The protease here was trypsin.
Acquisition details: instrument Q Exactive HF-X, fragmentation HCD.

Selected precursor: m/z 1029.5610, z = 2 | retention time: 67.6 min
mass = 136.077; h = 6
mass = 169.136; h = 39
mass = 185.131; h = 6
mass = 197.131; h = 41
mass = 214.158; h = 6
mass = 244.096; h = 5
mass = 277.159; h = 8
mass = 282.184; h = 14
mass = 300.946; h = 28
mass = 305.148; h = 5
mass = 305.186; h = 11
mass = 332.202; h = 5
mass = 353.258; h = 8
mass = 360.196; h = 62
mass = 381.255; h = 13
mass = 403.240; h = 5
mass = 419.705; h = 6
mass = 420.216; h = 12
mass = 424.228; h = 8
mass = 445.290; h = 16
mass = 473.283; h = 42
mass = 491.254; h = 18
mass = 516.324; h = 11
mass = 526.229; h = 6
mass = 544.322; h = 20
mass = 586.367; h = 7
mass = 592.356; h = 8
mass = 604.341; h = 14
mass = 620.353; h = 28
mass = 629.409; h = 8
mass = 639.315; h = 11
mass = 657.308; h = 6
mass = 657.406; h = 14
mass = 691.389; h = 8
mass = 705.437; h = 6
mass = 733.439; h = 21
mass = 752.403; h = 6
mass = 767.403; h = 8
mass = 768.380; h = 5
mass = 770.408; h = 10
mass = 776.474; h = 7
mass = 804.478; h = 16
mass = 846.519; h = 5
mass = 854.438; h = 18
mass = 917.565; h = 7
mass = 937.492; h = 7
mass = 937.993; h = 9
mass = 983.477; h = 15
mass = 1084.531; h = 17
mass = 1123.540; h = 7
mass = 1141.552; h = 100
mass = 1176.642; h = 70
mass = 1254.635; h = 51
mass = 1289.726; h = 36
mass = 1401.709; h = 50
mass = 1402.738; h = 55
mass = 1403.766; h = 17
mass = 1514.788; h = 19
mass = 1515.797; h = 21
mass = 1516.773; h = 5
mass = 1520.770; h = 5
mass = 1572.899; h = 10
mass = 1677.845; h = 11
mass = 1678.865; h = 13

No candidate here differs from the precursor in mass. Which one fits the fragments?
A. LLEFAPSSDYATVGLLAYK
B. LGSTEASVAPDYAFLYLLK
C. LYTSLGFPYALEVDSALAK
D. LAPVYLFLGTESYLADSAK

LAPVYLFLGTESYLADSAK, listed as D. Tally of matched b and y ions: 2 for A, 0 for B, 2 for C and 21 for D.

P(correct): 0.99
Marked peaks:
305.186,y3
420.216,y4
491.254,y5
604.341,y6
767.403,y7
854.438,y8
983.477,y9
1084.531,y10
1141.552,y11
1254.635,y12
1401.709,y13
1514.788,y14
1677.845,y15
937.492,y17++
185.131,b2
282.184,b3
381.255,b4
544.322,b5
657.406,b6
804.478,b7
917.565,b8
1123.540,y11-H2O
353.258,a4
516.324,a5
629.409,a6
169.136,int PV-CO
197.131,int PV
277.159,int YL
360.196,int PVY
424.228,int YLF
473.283,int PVYL
620.353,int PVYLF
733.439,int PVYLFL
136.077,imm. Y
937.993,y17++ M+1
1515.797,y14 M+1